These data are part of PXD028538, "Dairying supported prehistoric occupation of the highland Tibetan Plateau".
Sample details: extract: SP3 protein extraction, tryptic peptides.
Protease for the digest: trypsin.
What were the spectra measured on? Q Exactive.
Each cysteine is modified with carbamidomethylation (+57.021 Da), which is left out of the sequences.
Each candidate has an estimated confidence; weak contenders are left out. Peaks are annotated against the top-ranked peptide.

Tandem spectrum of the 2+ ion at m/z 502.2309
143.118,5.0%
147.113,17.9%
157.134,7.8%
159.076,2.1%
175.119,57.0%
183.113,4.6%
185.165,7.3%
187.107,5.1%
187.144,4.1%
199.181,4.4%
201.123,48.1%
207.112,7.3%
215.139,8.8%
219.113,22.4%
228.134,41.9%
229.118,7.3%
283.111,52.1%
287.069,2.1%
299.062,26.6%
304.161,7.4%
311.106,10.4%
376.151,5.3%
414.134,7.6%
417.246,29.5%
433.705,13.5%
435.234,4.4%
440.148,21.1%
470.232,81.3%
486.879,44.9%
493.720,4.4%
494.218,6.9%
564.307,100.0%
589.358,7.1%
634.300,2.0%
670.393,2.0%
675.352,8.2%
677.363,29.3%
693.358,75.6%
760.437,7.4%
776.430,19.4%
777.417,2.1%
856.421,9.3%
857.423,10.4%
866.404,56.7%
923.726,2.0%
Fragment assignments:
m/z 470.232: precursor-CH4SO 2+
m/z 693.358: y(5)
m/z 175.119: y(1)
m/z 283.111: a(2)
m/z 417.246: y(3)
m/z 440.148: b(3)
m/z 311.106: b(2)
m/z 856.421: y(6)
m/z 675.352: y(5)-H2O
m/z 304.161: y(2)
m/z 376.151: b(3)-CH4SO
m/z 493.720: precursor-NH3 2+
Putative peptide: M(ox)YEFLER
How sure: 99%
Other contenders: none in contention
Modifications: oxidation on M1; Elemental formula: C45H66N10O14S; Bonds covered: 6 of 6; Measured neutral mass: 1002.447 Da; Stretches of unproven order: none